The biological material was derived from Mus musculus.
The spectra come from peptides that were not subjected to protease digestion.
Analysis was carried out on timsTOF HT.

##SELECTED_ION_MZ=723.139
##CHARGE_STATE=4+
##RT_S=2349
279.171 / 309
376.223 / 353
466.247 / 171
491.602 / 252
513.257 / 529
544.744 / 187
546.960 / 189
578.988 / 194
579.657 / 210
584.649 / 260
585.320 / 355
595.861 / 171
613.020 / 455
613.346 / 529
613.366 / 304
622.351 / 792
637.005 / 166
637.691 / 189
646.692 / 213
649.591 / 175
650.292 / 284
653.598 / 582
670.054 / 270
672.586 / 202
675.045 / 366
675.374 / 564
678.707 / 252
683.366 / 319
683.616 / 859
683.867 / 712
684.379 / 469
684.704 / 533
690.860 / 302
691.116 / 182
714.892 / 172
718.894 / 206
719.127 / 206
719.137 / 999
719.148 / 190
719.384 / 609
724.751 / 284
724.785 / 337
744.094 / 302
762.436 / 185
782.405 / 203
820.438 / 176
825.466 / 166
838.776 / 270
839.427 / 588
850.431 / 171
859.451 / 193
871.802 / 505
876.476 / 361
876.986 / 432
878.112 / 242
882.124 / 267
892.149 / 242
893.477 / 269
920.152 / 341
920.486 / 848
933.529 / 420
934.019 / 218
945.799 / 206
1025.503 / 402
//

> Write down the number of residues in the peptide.
24 amino acid residues.

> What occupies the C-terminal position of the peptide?
L/I = leucine or isoleucine.

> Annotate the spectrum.
279.171 y2 | 376.223 y3 | 513.257 b9^2 | 546.960 b14^3 | 584.649 b15^3 | 622.351 b16^3 | 684.379 b17^3 | 690.860 y11^2 | 691.116 y23^4 | 718.894 precursor-17^4 | 719.148 precursor-17^4 isotope | 782.405 y6 | 820.438 y20^3 | 838.776 b21^3 | 839.427 y7 | 876.476 b15^2 | 892.149 y22^3 | 920.152 b23^3 | 920.486 b23^3 isotope | 1025.503 b9

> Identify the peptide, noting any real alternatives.
KSKSSMFQTRSLKELLWGYKDPFL 0.99